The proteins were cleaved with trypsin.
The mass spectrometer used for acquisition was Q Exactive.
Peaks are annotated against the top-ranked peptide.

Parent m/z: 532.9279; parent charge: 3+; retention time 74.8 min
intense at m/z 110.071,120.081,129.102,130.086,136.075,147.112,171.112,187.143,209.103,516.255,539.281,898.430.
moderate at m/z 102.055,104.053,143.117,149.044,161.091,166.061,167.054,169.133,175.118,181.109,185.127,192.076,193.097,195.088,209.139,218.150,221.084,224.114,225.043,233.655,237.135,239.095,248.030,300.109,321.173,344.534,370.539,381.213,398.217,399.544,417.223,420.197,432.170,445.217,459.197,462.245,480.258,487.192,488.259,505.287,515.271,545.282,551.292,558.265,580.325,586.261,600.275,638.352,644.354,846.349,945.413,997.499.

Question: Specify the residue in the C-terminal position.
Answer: Residue: lysine (K).

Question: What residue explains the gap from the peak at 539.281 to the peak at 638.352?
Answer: Spacing 99.071 -> valine (V), residue mass 99.068.

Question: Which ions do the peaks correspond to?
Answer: 110.071 is imm H, 136.075 is imm Y, 129.102 is y_1-18, 898.430 is y_8, 147.112 is y_1, 171.112 is b_2, 539.281 is y_5, 130.086 is y_1-17, 209.139 is internal HV-28, 102.055 is imm E, 997.499 is y_9, 218.150 is y_2, 487.192 is internal GYEH, 237.135 is internal HV, 638.352 is y_6, 143.117 is a_2, 381.213 is y_3, 558.265 is b_10^2, 104.053 is imm M, 600.275 is b_5

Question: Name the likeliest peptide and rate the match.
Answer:
1) IGYEHVMEVGTYAK (0.99)

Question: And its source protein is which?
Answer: Glycerol-3-phosphate acyltransferase (plsB, P58130, Escherichia coli), residues 424 to 437.

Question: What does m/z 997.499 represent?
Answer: m/z 997.499, ion y_9, the last 9 residues (VMEVGTYAK), charge 1+.

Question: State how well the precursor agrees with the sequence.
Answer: Calculation gives m/z 532.9291, hence an error of -2.2 ppm.

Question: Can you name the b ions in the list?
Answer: b2, b5 and b10.